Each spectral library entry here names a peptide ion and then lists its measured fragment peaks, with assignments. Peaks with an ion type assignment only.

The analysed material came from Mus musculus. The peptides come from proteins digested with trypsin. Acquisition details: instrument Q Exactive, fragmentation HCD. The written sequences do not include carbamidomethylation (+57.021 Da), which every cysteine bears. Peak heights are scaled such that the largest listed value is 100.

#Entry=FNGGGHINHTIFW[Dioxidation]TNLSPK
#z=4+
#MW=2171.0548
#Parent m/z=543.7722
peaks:
157.10 14.3 <y3-H2O++>
226.16 20.3 <y2-H2O>
244.17 100.0 <y2>
245.09 19.2 <b2-NH3>
262.12 18.0 <b2>
331.20 36.7 <y3>
444.28 12.1 <y4>
509.24 16.9 <b10-H2O++>
509.73 29.5 <b10-NH3++>
518.25 19.3 <b10++>
558.33 23.5 <y5>
648.32 7.3 <b12++>
659.38 36.4 <y6>
860.42 7.5 <y7-NH3>
877.44 22.8 <y7>
1006.50 7.7 <y8-H2O>
1007.49 8.1 <y8-NH3>
1024.51 65.2 <y8>
1137.60 6.7 <y9>
Estimated confidence: highly likely, 90%